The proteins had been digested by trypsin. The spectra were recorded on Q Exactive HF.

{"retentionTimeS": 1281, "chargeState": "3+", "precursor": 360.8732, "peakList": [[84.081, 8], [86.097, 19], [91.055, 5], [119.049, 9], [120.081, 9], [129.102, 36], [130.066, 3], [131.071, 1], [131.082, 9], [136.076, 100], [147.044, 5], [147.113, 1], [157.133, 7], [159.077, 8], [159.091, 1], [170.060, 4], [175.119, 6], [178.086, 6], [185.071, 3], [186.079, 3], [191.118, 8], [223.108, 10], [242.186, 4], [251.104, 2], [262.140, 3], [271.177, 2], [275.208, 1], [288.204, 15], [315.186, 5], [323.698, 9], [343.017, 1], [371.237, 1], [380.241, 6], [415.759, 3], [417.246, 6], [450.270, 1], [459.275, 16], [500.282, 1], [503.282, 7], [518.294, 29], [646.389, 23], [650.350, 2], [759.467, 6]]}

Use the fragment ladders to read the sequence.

Neutral precursor mass: 1079.598 Da, from m/z 360.8732 at charge 3+.

Take water plus a proton (19.018) as the start and read the y series from the C-terminus:
y1 175.119: +156.101 = R
y2 288.204: +113.085 = L/I
y3 417.246: +129.042 = E
y4 518.294: +101.048 = T
y5 646.389: +128.095 = K
y6 759.467: +113.078 = L/I
MH+ - last y ion: 321.14 = a gap, left open

What the steps support is [gap 321.14]LKTELR; they leave the rest open. L stands for leucine or isoleucine, which have the same mass.

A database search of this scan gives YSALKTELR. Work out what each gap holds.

321.14 Da is YSA, whose residues add up to 321.132.
Peptide mass: 1079.598 Da (calculated).

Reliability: 0.99
Interpreted peaks: 136.076: imm(Y), 518.294: y4, 646.389: y5, 86.097: imm(L/I), 459.275: y8^2+, 288.204: y2, 223.108: a2, 131.082: int SA-CO, 323.698: y5^2+, 159.077: int SA, 84.081: imm(K-NH3), 175.119: y1, 380.241: y6^2+, 417.246: y3, 759.467: y6, 315.186: y5-NH3^2+, 242.186: int LK, 415.759: y7^2+, 271.177: y2-NH3, 251.104: b2, 450.270: y8-H2O^2+, 500.282: y4-H2O, 371.237: y6-H2O^2+